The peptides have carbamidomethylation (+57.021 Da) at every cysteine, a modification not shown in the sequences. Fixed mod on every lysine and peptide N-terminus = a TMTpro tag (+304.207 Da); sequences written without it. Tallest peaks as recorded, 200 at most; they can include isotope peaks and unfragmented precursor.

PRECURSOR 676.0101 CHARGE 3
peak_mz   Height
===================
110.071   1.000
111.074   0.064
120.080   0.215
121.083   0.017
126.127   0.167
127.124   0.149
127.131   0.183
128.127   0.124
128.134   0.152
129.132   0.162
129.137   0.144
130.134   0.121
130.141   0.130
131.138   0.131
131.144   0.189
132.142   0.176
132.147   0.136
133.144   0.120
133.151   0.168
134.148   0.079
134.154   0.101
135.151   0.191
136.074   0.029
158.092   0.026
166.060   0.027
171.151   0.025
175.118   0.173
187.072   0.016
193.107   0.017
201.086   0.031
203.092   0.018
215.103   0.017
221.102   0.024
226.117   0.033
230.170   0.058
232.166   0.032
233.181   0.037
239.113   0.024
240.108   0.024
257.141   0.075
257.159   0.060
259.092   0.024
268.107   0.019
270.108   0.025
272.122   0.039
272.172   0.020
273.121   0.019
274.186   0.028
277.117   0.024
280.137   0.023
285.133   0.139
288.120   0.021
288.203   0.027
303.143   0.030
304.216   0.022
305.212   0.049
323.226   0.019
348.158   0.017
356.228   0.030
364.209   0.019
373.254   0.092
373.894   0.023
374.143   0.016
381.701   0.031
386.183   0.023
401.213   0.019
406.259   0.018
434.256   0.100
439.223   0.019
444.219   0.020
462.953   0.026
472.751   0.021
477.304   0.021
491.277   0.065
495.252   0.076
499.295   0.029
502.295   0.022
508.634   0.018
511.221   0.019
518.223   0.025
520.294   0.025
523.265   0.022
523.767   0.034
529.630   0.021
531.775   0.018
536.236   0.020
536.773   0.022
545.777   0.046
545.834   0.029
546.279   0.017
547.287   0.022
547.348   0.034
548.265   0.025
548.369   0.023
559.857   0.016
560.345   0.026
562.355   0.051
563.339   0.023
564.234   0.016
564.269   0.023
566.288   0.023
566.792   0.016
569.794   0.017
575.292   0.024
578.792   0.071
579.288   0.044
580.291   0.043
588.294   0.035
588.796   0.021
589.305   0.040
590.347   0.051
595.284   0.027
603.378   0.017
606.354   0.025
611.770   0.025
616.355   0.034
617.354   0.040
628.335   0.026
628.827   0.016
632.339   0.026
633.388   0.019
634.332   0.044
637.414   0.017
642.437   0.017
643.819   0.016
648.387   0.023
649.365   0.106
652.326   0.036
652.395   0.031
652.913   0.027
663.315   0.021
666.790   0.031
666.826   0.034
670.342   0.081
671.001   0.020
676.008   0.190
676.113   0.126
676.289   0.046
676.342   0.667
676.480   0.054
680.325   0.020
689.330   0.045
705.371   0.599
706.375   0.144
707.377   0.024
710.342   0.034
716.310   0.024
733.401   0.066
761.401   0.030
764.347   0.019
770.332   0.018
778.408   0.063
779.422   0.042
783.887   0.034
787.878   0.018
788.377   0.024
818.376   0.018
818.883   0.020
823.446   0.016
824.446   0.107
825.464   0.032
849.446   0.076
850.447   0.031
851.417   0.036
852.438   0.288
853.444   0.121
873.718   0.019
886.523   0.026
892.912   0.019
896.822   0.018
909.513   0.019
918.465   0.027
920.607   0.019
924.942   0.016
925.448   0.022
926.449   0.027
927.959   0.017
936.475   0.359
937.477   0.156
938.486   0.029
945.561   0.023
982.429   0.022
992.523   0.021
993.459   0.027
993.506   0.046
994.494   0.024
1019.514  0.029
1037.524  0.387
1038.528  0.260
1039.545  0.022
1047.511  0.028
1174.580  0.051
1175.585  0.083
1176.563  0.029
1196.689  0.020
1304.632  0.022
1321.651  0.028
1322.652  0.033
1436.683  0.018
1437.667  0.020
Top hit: EGVDFHTSAEFEVVR
Conf.: very high
Mods: only the fixed ones | Theoretical neutral mass: 2025.0128 Da | Intensity explained: 70% | Bonds covered: 14 of 14 | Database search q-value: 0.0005 | Source protein: Beta-centractin (ACTR1B, P42025) | Protein positions: 201-215 | Order not fixed by the main ion series: none
Annotated peaks: [(110.071, "immonium H"), (111.074, "immonium H isotope"), (120.080, "immonium F"), (121.083, "immonium F isotope"), (126.127, "reporter ion"), (127.124, "reporter ion"), (127.131, "reporter ion"), (128.127, "reporter ion"), (128.134, "reporter ion"), (129.132, "reporter ion"), (129.137, "reporter ion"), (130.134, "reporter ion"), (130.141, "reporter ion"), (131.138, "reporter ion"), (131.144, "reporter ion"), (132.142, "reporter ion"), (132.147, "reporter ion"), (133.144, "reporter ion"), (133.151, "reporter ion"), (134.148, "reporter ion"), (134.154, "reporter ion"), (135.151, "reporter ion"), (158.092, "y1-NH3+"), (175.118, "y1+"), (201.086, "internal AE"), (215.103, "internal VD"), (221.102, "internal HT-H2O"), (239.113, "internal HT"), (257.141, "internal FH-CO"), (257.159, "y2-NH3+"), (270.108, "internal SAE-H2O"), (272.122, "internal GVD"), (274.186, "y2+"), (277.117, "internal EF"), (285.133, "internal FH"), (288.120, "internal SAE"), (305.212, "tag ion"), (356.228, "y3-NH3+"), (373.254, "y3+"), (386.183, "internal FHT"), (406.259, "a1+"), (434.256, "b1+"), (491.277, "b2+"), (495.252, "b6++"), (502.295, "y4+"), (536.773, "b7-H2O++"), (545.777, "b7++"), (546.279, "b7++ isotope"), (562.355, "a3+"), (578.792, "y10-H2O++"), (590.347, "b3+"), (632.339, "y5-NH3+"), (649.365, "y5+"), (652.326, "y11-H2O++"), (670.342, "parent-NH3+++"), (676.008, "parent+++"), (680.325, "b10-H2O++"), (689.330, "b10++"), (705.371, "b4+"), (706.375, "b4+ isotope"), (707.377, "b4+ 2nd isotope"), (778.408, "y6+"), (787.878, "y14-H2O++"), (788.377, "y14-NH3++"), (818.376, "b12-H2O++"), (818.883, "b12-H2O++ isotope"), (824.446, "a5+"), (849.446, "y7+"), (850.447, "y7+ isotope"), (852.438, "b5+"), (853.444, "b5+ isotope"), (918.465, "y8-H2O+"), (926.449, "b14++"), (936.475, "y8+"), (937.477, "y8+ isotope"), (938.486, "y8+ 2nd isotope"), (1019.514, "y9-H2O+"), (1037.524, "y9+"), (1038.528, "y9+ isotope"), (1174.580, "y10+"), (1304.632, "y11-NH3+"), (1321.651, "y11+"), (1322.652, "y11+ isotope"), (1436.683, "y12+")]

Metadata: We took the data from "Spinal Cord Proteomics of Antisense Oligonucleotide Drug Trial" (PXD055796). The specimen is from Homo sapiens. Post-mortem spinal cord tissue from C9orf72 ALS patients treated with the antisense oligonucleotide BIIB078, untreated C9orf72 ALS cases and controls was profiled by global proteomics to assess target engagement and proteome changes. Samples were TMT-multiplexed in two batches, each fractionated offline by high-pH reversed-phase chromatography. The peptides come from proteins digested with trypsin. Fragmentation: HCD; instrument: Orbitrap Astral.